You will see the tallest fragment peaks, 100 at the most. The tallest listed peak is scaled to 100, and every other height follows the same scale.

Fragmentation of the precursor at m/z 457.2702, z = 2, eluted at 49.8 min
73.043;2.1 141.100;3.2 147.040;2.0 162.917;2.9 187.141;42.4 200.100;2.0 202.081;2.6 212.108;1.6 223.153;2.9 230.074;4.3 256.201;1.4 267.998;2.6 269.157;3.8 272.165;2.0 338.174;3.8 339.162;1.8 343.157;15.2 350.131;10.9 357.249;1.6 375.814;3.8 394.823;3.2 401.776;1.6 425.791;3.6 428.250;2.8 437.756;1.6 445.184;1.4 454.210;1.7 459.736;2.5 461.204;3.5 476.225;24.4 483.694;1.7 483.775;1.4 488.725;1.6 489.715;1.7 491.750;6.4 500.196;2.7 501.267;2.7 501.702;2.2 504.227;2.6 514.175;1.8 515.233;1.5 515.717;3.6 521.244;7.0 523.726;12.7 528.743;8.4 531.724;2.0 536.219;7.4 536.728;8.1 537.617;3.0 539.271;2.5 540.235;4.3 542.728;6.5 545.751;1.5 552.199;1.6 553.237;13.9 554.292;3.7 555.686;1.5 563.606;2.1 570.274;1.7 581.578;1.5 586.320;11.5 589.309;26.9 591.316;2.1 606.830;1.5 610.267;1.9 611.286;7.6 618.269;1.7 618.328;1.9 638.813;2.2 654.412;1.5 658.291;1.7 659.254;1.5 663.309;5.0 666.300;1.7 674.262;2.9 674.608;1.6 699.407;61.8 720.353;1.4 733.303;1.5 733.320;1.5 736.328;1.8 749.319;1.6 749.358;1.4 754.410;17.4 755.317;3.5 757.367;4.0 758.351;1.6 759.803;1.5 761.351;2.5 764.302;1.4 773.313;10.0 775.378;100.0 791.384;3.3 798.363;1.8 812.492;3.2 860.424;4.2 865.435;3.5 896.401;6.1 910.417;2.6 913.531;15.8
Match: TLINDIPK
Confidence: fairly confident, 95%
Could also be: none
Mods: none
Elemental formula: C41H72N10O13
Calculated monoisotopic mass: 912.5280 Da
Precursor mass error: -2.4 ppm
Intensity explained: 23%
Bond coverage: 4 of 7
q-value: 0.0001
From protein: DNA-directed RNA polymerase subunit Rpo3 (rpo3, A0A1N5VU14)
Position in protein: 37-44
Precursor neutral mass: 912.526 Da
Peak assignments: {"187.141": "a(2)", "357.249": "y(3)", "586.320": "y(5)", "699.407": "y(6)", "812.492": "y(7)", "913.531": "p"}

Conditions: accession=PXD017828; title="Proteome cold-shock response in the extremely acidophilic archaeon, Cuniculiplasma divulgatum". Sample from Cuniculiplasma divulgatum. Recorded for this sample: strain: S5 (JCM 30642T); material: cells; medium: modified DSMZ medium 88. Proteolysis: trypsin.